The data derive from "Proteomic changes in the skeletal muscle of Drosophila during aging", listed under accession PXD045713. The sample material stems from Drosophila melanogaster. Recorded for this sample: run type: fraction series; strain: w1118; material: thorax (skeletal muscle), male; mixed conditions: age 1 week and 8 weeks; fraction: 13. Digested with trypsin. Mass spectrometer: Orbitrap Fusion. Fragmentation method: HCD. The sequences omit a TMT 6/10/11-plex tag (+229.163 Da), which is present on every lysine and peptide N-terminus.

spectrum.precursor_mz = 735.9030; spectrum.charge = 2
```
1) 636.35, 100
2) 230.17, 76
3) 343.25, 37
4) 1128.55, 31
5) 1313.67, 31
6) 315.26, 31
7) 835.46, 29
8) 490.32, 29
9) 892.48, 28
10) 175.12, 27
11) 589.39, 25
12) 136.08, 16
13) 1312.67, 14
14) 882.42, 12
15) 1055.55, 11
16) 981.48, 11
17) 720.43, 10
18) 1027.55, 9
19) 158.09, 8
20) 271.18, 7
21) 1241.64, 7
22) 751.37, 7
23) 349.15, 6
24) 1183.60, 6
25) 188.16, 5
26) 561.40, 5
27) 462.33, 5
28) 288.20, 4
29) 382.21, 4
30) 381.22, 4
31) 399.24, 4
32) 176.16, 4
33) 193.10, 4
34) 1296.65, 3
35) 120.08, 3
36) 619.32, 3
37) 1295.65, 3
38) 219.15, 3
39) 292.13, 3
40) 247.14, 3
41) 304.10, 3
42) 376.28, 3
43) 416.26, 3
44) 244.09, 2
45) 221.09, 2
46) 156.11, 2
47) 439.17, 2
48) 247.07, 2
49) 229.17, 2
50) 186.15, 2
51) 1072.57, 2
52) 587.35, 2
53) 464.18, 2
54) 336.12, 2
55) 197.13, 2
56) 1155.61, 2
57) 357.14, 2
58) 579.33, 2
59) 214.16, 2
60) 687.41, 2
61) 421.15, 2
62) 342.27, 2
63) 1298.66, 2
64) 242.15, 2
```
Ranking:
  IFVMDGYQLR | 0.99
Theoretical neutral mass: 1469.7904 Da; Error: +0.7 ppm; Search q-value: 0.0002; Protein's organism: Drosophila melanogaster; Neutral mass: 1469.791 Da; Order taken from the database: none
Peak labels:
mz,ion
120.08,immonium F
136.08,immonium Y
158.09,y1-NH3
175.12,y1
193.10,internal GY-CO
214.16,internal QL-CO
219.15,internal FV-CO
221.09,internal GY
230.17,intact tag
242.15,internal QL
247.07,internal MD
247.14,internal FV
271.18,y2-NH3
288.20,y2
292.13,internal YQ
304.10,internal MDG
315.26,a1
336.12,internal DGY
343.25,b1
349.15,internal GYQ
399.24,y3-NH3
416.26,y3
462.33,a2
464.18,internal DGYQ
490.32,b2
561.40,a3
579.33,y4
589.39,b3
619.32,y5-NH3
636.35,y5
720.43,b4
751.37,y6
835.46,b5
882.42,y7
892.48,b6
981.48,y8
1027.55,a7
1055.55,b7
1128.55,y9
1155.61,a8
1183.60,b8